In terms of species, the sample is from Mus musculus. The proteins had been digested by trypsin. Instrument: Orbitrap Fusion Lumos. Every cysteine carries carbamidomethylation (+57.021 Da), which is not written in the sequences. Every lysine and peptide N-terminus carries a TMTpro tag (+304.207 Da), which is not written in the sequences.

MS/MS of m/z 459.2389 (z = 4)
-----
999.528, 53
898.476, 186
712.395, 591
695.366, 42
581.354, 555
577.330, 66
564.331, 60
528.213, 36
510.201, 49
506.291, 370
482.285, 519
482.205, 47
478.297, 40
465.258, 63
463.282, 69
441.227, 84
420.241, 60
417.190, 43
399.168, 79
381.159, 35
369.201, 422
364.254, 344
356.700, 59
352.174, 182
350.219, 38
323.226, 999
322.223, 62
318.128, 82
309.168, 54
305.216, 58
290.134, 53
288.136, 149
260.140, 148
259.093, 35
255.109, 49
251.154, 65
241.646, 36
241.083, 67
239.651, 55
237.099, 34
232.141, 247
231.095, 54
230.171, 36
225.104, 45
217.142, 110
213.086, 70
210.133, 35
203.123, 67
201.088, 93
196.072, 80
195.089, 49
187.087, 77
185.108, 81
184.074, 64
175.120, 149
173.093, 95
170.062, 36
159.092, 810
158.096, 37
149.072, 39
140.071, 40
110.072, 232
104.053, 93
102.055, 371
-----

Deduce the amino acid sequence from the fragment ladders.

Charge 4+ and m/z 459.2389 put the neutral mass of the precursor at 1832.926 Da.

Reading from the C-terminal end, the y series starts at water plus a proton (19.018):
y1 175.120: +156.102 = R
y2 232.141: +57.021 = G
y3 369.201: +137.060 = H
y4 482.285: +113.084 = L/I
y5 581.354: +99.069 = V
y6 712.395: +131.041 = M
y7 898.476: +186.081 = W
y8 999.528: +101.052 = T
Taking the last y ion from MH+ leaves 834.41 = a gap that this step does not resolve

With a proton (1.007) as the starting point, the b ladder from the N-terminus reads:
b2 506.291: +505.284 = perhaps N + S, after taking off the terminal +304.21 (order unknown)
b3 577.330: +71.039 = A

Joining the ladders at b 577.330 and y 999.528: 258.08 = tentatively E + E

Combined: {505.284}A{258.08}TWMVLHGR. These steps give only the mass of each gap. Each L may be isoleucine.

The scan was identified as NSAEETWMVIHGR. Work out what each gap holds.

(tmtpro)-NS accounts for the 505.284 gap (calc. 505.282).
EE accounts for the 258.08 gap (calc. 258.085).
Whole peptide: calculated 1832.916 Da, measured 1832.926.

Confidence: confident, 99%
Peak annotations: y1 at 175.120, y2 at 232.141, y3 at 369.201, y4 at 482.285, y4(2+) at 241.646, y5 at 581.354, y6 at 712.395, y6(2+) at 356.700, y7 at 898.476, y8 at 999.528, b2 at 506.291, b3 at 577.330, y3-NH3 at 352.174, y4-NH3 at 465.258, y5-NH3 at 564.331, y6-NH3 at 695.366, y7-NH3(2+) at 441.227, a2 at 478.297, internal-AE-CO at 173.093, internal-HG at 195.089, internal-AE at 201.088, internal-EE-H2O at 241.083, internal-EE at 259.093, internal-TW-CO at 260.140, internal-TW at 288.136, internal-WM-CO at 290.134, internal-WM at 318.128, internal-VIH at 350.219, immonium E at 102.055, immonium M at 104.053, immonium H at 110.072, immonium W at 159.092, intact tag at 305.216